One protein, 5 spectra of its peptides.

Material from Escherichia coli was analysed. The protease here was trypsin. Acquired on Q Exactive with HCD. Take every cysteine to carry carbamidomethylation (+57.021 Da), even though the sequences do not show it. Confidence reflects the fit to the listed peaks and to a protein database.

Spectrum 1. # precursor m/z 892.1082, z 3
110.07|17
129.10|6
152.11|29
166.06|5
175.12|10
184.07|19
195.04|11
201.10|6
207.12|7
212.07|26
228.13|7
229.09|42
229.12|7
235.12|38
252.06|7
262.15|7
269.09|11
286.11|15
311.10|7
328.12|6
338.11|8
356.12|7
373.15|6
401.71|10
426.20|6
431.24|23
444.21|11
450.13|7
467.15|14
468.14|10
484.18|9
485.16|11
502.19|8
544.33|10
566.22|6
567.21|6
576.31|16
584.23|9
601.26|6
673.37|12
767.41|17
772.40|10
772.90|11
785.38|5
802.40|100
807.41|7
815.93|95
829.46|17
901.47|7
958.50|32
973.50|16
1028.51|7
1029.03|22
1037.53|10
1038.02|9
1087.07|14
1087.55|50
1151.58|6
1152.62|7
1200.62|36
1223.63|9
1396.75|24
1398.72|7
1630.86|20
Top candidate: NNGSEVQSLDPHK(cr)IEGVPESNISR
Confidence: 99%
Close rivals: none close
Peak identities: 110.07 (imm(H)), 175.12 (y1), 201.10 (a2), 207.12 (PH-CO internal), 212.07 (b2-NH3), 228.13 (VQ internal), 229.09 (b2), 229.12 (EV internal), 235.12 (PH internal), 262.15 (y2), 269.09 (b3-NH3), 286.11 (b3), 356.12 (b4-NH3), 373.15 (b4), 401.71 (y7(2+)), 431.24 (PHK(cr) internal), 444.21 (SEVQ internal), 484.18 (b5-H2O), 485.16 (b5-NH3), 502.19 (b5), 544.33 (PHK(cr)I internal), 576.31 (y5), 584.23 (b6-NH3), 601.26 (b6), 673.37 (PHK(cr)IE internal), 767.41 (y13(2+)), 785.38 (y7-NH3), 802.40 (y7), 807.41 (y14-NH3(2+)), 815.93 (y14(2+)), 901.47 (y8), 958.50 (y9), 973.50 (y17(2+)), 1029.03 (y18-NH3(2+)), 1037.53 (y18(2+)), 1087.07 (y19(2+)), 1087.55 (y10), 1151.58 (y20(2+)), 1200.62 (y11), 1396.75 (y12), 1630.86 (y14)

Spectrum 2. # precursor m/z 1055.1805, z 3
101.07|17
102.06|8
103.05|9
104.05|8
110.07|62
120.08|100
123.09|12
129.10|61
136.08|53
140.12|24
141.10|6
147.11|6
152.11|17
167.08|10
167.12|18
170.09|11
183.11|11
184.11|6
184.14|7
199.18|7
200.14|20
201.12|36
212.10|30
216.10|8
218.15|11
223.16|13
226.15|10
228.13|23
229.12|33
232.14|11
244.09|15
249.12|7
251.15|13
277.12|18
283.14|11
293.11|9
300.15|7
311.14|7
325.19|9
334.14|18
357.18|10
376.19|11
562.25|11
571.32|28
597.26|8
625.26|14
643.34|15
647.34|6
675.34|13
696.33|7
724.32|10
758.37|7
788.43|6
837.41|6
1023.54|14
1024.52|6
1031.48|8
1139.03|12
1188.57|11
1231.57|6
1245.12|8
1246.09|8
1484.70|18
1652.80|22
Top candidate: DLFEGLLVSDLDGHPAPGVAESWDNK(cr)DAK
Confidence: 99%
Close rivals: none close
Peak identities: 102.06 (imm(E)), 110.07 (imm(H)), 120.08 (imm(F)), 129.10 (y1-H2O), 147.11 (y1), 200.14 (y2-H2O), 201.12 (a2), 218.15 (y2), 228.13 (GVA internal), 229.12 (b2), 300.15 (EGL internal), 325.19 (APGV internal), 334.14 (FEG internal), 357.18 (GVAE internal), 376.19 (b3), 562.25 (b5), 643.34 (y5), 647.34 (a6), 675.34 (b6), 758.37 (y6), 788.43 (b7), 1031.48 (y8), 1139.03 (y21(2+)), 1188.57 (y22(2+)), 1231.57 (y10), 1245.12 (y23(2+)), 1484.70 (y13), 1652.80 (y15)

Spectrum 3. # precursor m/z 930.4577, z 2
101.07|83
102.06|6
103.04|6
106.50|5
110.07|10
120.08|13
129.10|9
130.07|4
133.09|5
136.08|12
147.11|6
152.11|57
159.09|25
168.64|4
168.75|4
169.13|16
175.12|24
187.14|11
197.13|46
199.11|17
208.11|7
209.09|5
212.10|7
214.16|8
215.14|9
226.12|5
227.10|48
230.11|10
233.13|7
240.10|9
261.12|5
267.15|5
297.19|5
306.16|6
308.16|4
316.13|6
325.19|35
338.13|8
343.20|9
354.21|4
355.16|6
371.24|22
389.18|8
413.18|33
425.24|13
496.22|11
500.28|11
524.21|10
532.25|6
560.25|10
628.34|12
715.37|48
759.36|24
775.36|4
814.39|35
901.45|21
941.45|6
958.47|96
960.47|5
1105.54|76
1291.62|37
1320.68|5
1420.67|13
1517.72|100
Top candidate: LTQPEWFGWSQEK(cr)R
Confidence: 99%
Close rivals: none close
Peak identities: 101.07 (imm(Q)), 102.06 (imm(E)), 120.08 (imm(F)), 159.09 (imm(W)), 175.12 (y1), 187.14 (a2), 197.13 (b2-H2O), 199.11 (PE-CO internal), 209.09 (PE-H2O internal), 212.10 (TQ-H2O internal), 215.14 (b2), 226.12 (QP internal), 227.10 (PE internal), 230.11 (TQ internal), 316.13 (EW internal), 325.19 (b3-H2O), 343.20 (b3), 354.21 (y2-NH3), 355.16 (QPE internal), 371.24 (y2), 413.18 (PEW internal), 500.28 (y3), 560.25 (PEWF internal), 628.34 (y4), 715.37 (y5), 759.36 (y11(2+)), 814.39 (y12-H2O(2+)), 901.45 (y6), 941.45 (b8-H2O), 958.47 (y7), 1105.54 (y8), 1291.62 (y9), 1420.67 (y10), 1517.72 (y11)

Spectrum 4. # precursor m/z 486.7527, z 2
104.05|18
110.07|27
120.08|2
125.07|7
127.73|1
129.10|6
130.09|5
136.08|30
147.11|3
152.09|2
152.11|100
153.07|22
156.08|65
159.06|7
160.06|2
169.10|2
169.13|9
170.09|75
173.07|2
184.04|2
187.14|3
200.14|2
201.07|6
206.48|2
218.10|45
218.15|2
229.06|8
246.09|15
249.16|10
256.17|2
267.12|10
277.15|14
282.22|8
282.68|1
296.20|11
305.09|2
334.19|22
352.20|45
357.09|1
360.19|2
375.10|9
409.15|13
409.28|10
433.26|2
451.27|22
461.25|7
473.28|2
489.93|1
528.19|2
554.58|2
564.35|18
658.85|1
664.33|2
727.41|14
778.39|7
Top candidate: NMYIVK(cr)H
Confidence: 99%
Close rivals: none close
Peak identities: 104.05 (imm(M)), 110.07 (imm(H)), 136.08 (imm(Y)), 156.08 (y1), 218.10 (a2), 229.06 (b2-NH3), 246.09 (b2), 249.16 (YI-CO internal), 277.15 (YI internal), 282.68 (y4(2+)), 296.20 (VK(cr) internal), 334.19 (y2-H2O), 352.20 (y2), 409.15 (b3), 409.28 (IVK(cr) internal), 433.26 (y3-H2O), 451.27 (y3), 564.35 (y4), 727.41 (y5)

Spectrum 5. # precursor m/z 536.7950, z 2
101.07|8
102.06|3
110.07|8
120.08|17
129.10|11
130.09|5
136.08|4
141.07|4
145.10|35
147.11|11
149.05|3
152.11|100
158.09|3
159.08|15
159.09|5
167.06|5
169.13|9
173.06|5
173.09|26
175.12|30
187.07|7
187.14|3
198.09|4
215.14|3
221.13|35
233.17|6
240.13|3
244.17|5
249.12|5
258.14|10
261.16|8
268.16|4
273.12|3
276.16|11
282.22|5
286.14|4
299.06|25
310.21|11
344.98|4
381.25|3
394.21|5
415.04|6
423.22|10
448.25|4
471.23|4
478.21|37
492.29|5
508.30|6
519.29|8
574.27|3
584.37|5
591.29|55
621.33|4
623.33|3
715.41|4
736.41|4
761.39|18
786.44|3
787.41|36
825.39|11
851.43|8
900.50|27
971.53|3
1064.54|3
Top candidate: TALK(cr)LGMDR
Confidence: 99%
Close rivals: none close
Peak identities: 145.10 (a2), 158.09 (y1-NH3), 173.09 (b2), 175.12 (y1), 268.16 (b3-H2O), 273.12 (y2-NH3), 381.25 (ALK(cr) internal), 394.21 (y6(2+)), 478.21 (y4), 574.27 (y5-NH3), 591.29 (y5), 787.41 (y6), 900.50 (y7), 971.53 (y8)

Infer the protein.
Periplasmic oligopeptide-binding protein OppA (oppA, P23843).

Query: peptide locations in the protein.
NNGSEVQSLDPHKIEGVPESNISR (44-67), DLFEGLLVSDLDGHPAPGVAESWDNKDAK (68-96), TALKLGMDR (317-325), LTQPEWFGWSQEKR (353-366), NMYIVKH (537-543).

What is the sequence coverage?
In residues: 83 of 543, or 15%.